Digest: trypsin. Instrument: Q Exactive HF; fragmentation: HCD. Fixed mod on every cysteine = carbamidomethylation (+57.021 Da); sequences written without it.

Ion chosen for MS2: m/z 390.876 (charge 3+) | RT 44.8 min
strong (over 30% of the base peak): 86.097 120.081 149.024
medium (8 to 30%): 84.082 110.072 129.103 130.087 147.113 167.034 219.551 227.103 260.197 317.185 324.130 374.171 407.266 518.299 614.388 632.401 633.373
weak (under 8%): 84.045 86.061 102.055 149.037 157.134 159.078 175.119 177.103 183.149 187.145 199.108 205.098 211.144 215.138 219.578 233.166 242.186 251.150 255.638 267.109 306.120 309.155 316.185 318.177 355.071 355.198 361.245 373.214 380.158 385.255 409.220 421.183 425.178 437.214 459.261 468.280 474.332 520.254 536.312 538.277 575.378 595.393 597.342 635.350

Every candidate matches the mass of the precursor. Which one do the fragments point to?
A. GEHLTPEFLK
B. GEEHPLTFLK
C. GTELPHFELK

The peptide is GEHLTPEFLK (A). Compare the matched b and y ions: 7 for A, 3 for B and 4 for C.

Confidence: confident
Annotation: [(120.08, "F immonium"), (86.10, "L/I immonium"), (147.11, "y1+"), (129.10, "y1-H2O+"), (84.08, "K-NH3 immonium"), (110.07, "H immonium"), (130.09, "y1-NH3+"), (324.13, "b3+"), (227.10, "internal-PE"), (260.20, "y2+"), (407.27, "y3+"), (374.17, "internal-PEF"), (317.19, "y5++"), (518.30, "y4-H2O+"), (536.31, "y4+"), (437.21, "b4+"), (306.12, "b3-H2O+"), (267.11, "internal-EH"), (199.11, "internal-TP"), (520.25, "b5-H2O+"), (251.15, "internal-HL"), (215.14, "internal-LT"), (409.22, "a4+"), (242.19, "y2-H2O+"), (159.08, "a2+"), (309.16, "b6-H2O++"), (84.05, "E-H2O immonium"), (102.06, "E immonium"), (187.15, "internal-LT-CO")]